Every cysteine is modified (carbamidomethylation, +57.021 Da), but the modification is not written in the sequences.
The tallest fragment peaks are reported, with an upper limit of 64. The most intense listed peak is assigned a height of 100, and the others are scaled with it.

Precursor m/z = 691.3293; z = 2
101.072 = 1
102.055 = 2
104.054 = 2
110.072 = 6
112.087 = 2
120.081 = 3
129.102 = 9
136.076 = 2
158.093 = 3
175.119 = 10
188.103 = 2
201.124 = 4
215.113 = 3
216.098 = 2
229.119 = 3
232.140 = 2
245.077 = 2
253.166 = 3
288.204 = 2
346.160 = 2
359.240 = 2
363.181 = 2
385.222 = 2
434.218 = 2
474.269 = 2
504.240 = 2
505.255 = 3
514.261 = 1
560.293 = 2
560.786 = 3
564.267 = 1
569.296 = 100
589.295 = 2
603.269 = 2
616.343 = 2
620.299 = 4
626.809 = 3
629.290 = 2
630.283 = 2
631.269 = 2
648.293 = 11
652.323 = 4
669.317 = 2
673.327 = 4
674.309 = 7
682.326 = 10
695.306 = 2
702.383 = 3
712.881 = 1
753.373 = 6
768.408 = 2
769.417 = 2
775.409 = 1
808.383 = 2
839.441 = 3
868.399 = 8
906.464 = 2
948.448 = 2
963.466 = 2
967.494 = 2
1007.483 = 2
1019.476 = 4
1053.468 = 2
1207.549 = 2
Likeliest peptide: EDLRDTFAAMGR, probability 99%
Modifications: none
Molecular formula: C57H92N18O20S
Calculated mass: 1380.6456 Da
Intensity explained: 67%
Precursor neutral mass: 1380.644 Da
Order not shown by the fragments: L3-R4
Fragment assignments:
101.072 = 1 "?"
102.055 = 2 "a1"
104.054 = 2 "Imm-M"
110.072 = 6 "?"
112.087 = 2 "Imm-R-NH3"
120.081 = 3 "Imm-F"
129.102 = 9 "?"
136.076 = 2 "?"
158.093 = 3 "y1-NH3"
175.119 = 10 "y1"
188.103 = 2 "?"
201.124 = 4 "int. DL-CO"
215.113 = 3 "y2-NH3"
216.098 = 2 "?"
229.119 = 3 "int. DL"
232.140 = 2 "y2"
245.077 = 2 "b2"
253.166 = 3 "?"
288.204 = 2 "?"
346.160 = 2 "?"
359.240 = 2 "?"
363.181 = 2 "y3"
385.222 = 2 "int. DLR"
434.218 = 2 "y4"
474.269 = 2 "?"
504.240 = 2 "y9-NH3 2+"
505.255 = 3 "y5"
514.261 = 1 "b4"
560.293 = 2 "y10-H2O 2+"
560.786 = 3 "y10-NH3 2+"
564.267 = 1 "?"
569.296 = 100 "y10 2+"
589.295 = 2 "?"
603.269 = 2 "?"
616.343 = 2 "?"
620.299 = 4 "?"
626.809 = 3 "y11 2+"
629.290 = 2 "b5"
630.283 = 2 "?"
631.269 = 2 "?"
648.293 = 11 "?"
652.323 = 4 "y6"
669.317 = 2 "?"
673.327 = 4 "?"
674.309 = 7 "?"
682.326 = 10 "p-H2O 2+"
695.306 = 2 "?"
702.383 = 3 "?"
712.881 = 1 "?"
753.373 = 6 "y7"
768.408 = 2 "?"
769.417 = 2 "?"
775.409 = 1 "?"
808.383 = 2 "?"
839.441 = 3 "?"
868.399 = 8 "y8"
906.464 = 2 "?"
948.448 = 2 "b8"
963.466 = 2 "?"
967.494 = 2 "?"
1007.483 = 2 "y9-NH3"
1019.476 = 4 "b9"
1053.468 = 2 "?"
1207.549 = 2 "b11"

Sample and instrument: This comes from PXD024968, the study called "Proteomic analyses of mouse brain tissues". The sample material stems from Mus musculus. The study examines brain proteome changes in a creatine transporter (Slc6a8) knockout mouse model of creatine transporter deficiency and the effect of intranasal dodecyl creatine ester treatment. Label-free proteomics was done on cortex, hippocampus, cerebellum, brain stem and muscle from wild-type, vehicle-treated knockout and treated knockout mice (8 per group). This run set holds vehicle-treated knockout and wild-type mice. Proteins were cut into peptides with trypsin. Acquisition details: instrument Q Exactive HF, fragmentation HCD.